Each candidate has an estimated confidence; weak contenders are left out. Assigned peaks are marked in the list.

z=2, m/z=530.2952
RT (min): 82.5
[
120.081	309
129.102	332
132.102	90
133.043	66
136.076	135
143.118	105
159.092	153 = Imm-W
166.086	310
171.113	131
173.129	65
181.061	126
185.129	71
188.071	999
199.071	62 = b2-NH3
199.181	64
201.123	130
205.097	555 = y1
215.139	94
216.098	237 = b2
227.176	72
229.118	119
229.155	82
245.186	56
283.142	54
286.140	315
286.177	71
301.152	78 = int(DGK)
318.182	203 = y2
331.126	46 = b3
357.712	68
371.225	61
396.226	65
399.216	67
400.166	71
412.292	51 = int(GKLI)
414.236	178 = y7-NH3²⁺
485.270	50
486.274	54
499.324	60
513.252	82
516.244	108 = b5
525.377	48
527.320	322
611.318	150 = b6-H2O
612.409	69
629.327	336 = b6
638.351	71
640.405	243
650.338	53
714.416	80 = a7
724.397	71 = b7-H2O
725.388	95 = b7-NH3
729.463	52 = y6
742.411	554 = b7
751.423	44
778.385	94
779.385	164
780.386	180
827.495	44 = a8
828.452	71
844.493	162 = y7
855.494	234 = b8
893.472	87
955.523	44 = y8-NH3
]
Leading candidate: SQDGKLIIW
Estimated probability: 0.99
Lower-ranked matches: n/a
Modifications: none | Precursor error: -0.2 ppm | Bond coverage: 6 of 8 | Order not fixed by the main ion series: S1-Q2, G4-K5

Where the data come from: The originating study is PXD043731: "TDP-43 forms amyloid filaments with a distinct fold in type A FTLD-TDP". Organism: Homo sapiens. The study determines cryo-EM structures of assembled TDP-43 filaments from prefrontal cortex of individuals with type A FTLD-TDP. Mass spectrometry of the sarkosyl-insoluble, pronase-treated filament fraction was used to identify post-translational modifications of assembled TDP-43. The two runs are STAGE-tip fractions of chymotryptic digests; there is no control group. The protein sample was treated with chymotrypsin for digestion. Recorded with HCD fragmentation (instrument: Orbitrap Eclipse).